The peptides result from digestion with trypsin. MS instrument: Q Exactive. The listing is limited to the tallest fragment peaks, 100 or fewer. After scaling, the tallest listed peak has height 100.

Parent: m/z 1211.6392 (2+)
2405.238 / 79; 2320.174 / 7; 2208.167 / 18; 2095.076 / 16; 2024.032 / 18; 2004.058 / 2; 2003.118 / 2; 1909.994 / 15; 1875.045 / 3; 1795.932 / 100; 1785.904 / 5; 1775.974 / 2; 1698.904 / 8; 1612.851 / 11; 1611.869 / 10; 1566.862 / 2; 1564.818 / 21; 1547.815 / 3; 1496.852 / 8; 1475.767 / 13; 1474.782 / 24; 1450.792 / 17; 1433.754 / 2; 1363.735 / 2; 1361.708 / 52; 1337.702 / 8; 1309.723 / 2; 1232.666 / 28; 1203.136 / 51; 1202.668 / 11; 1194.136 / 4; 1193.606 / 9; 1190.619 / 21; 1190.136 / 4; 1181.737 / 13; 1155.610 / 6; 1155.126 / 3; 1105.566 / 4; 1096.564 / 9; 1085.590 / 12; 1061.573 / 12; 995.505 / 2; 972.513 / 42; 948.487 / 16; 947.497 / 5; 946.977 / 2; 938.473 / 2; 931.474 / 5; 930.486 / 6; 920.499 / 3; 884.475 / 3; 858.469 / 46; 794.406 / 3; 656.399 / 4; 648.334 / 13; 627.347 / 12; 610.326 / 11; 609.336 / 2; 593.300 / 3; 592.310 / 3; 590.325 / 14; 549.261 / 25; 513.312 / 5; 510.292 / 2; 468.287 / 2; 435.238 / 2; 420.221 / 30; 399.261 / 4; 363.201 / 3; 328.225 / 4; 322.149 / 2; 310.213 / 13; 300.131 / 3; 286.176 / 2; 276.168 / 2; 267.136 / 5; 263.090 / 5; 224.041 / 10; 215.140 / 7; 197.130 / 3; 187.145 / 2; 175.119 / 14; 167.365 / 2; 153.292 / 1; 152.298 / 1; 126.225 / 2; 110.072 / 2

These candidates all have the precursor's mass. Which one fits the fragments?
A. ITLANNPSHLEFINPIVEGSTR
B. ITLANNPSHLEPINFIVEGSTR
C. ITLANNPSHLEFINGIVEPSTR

ITLANNPSHLEFINPIVEGSTR, candidate A. The matched b and y ions number 30 for A, 24 for B and 27 for C.

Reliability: almost certain
Identified fragments:
110.072,imm. H
175.119,y1
187.145,a2
197.130,b2-H2O
215.140,b2
276.168,y2
286.176,int(TLA)
300.131,int(ANN)
310.213,b3-H2O
322.149,int(PSH)
328.225,b3
363.201,y3
399.261,b4
420.221,y4
435.238,int(PSHL)
513.312,b5
549.261,y5
609.336,b6-H2O
610.326,b6-NH3
627.347,b6
648.334,y6
794.406,b8-NH3
858.469,y8
920.499,a9
930.486,b9-H2O
931.474,b9-NH3
946.977,y17-NH3^2+
948.487,b9
972.513,y9
1061.573,b10
1085.590,y10
1190.619,b11
1203.136,p-NH3^2+
1232.666,y11
1337.702,b12
1361.708,y12
1433.754,b13-NH3
1450.792,b13
1474.782,y13
1547.815,b14-NH3
1564.818,b14
1611.869,y14
1698.904,y15
1795.932,y16
1909.994,y17
2024.032,y18
2095.076,y19
2208.167,y20